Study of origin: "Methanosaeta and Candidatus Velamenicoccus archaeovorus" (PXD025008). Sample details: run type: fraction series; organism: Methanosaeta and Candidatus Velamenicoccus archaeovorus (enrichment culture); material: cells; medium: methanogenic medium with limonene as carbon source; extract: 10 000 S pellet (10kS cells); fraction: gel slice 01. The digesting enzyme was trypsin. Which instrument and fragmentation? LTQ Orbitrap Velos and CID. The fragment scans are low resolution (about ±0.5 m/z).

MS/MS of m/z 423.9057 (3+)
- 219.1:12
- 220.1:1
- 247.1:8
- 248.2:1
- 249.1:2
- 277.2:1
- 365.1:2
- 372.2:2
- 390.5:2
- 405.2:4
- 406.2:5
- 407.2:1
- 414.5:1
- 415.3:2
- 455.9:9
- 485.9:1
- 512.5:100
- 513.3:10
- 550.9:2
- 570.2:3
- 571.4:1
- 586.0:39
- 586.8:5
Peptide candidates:
#1 VFLMYEALRK (confidence 0.90)
Theoretical neutral mass: 1268.6951 Da; Intensity explained: 79%; Cleavages seen: 3 of 9; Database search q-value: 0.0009; Precursor neutral mass: 1268.695 Da
Matched peaks: y7 2+ (455.9) | y8 2+ (512.5) | y9 2+ (586.0) | b2 (247.1) | a2 (219.1)